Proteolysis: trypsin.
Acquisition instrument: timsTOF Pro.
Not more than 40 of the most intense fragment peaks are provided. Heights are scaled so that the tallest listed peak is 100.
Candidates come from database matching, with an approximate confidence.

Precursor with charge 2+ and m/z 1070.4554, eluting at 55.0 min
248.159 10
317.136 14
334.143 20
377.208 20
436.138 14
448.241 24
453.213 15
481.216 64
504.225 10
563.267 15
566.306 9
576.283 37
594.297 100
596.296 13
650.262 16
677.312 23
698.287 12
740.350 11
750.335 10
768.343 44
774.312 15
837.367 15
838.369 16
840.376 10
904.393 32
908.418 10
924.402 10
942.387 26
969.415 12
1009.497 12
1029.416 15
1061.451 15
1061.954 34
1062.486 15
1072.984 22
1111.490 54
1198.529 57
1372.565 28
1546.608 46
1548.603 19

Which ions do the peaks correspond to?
[(248.159, "y2 +TK"), (377.208, "y3 +E"), (448.241, "y4 +A"), (563.267, "y5 +D"), (677.312, "y6 +N"), (840.376, "y7 +Y"), (1111.490, "y10 +PSS"), (1198.529, "y11 +S"), (1372.565, "y12 +C[+71.0371]"), (1546.608, "y13 +C[+71.0371]"), (969.415, "y16 2+ +MFI"), (334.143, "b3 +TTM"), (481.216, "b4 +F"), (594.297, "b5 +I"), (768.343, "b6 +C[+71.0371]"), (942.387, "b7 +C[+71.0371]"), (1029.416, "b8 +S"), (576.283, "b5-H2O"), (750.335, "b6-H2O"), (566.306, "a5"), (740.350, "a6"), (1061.451, "precursor-H2O 2+"), (1061.954, "precursor-NH3 2+")]

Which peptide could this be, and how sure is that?
  TTMFIC[+71.0371]C[+71.0371]SPSSYNDAETK [confident, 99%]

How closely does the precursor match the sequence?
Calc. m/z 1070.4552, error +0.2 ppm.

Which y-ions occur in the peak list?
y2, y3, y4, y5, y6, y7, y10, y11, y12, y13 and y16.